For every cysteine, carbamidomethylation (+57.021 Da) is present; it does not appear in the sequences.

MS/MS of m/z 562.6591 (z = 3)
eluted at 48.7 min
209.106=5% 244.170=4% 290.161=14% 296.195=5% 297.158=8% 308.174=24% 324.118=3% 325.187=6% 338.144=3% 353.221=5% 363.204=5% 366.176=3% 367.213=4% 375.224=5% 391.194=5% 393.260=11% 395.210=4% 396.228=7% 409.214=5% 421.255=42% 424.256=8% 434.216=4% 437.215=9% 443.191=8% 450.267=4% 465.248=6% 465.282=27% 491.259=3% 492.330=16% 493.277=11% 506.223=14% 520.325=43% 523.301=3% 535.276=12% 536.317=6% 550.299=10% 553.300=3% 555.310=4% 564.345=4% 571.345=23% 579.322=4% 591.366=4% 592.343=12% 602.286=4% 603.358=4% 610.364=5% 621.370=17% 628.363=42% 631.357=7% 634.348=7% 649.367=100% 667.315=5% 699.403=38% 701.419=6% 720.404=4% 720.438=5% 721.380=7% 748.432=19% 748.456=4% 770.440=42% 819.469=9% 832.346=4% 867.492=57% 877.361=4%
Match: HAVIVEVAPAAGPVVEK
P(correct): 99%
Formula: C77H128N20O22
Intensity explained: 70%
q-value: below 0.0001
Observed mass: 1684.955 Da
Order not fixed by the main ion series: H1-A2, P13-V14, V15-K17
Ions assigned: 649.367 = b6; 867.492 = y9; 520.325 = b5; 770.440 = y8; 421.255 = b4; 628.363 = y6; 699.403 = y7; 308.174 = b3; 571.345 = y5; 748.432 = b7; 621.370 = a6; 492.330 = a5; 290.161 = b3-H2O; 393.260 = a4; 493.277 = internal PAAGPV; 819.469 = b8; 297.158 = internal PAAG; 631.357 = b6-H2O; 325.187 = b6(2+); 296.195 = internal PVV; 353.221 = internal GPVV; 720.438 = a7; 209.106 = b2; 375.224 = y3

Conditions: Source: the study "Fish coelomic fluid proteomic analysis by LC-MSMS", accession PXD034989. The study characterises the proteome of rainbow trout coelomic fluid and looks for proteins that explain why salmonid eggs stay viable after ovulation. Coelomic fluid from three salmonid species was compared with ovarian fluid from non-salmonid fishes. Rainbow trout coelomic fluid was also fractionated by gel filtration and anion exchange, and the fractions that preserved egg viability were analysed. Protein digestion was performed with trypsin. These spectra were measured on timsTOF Pro.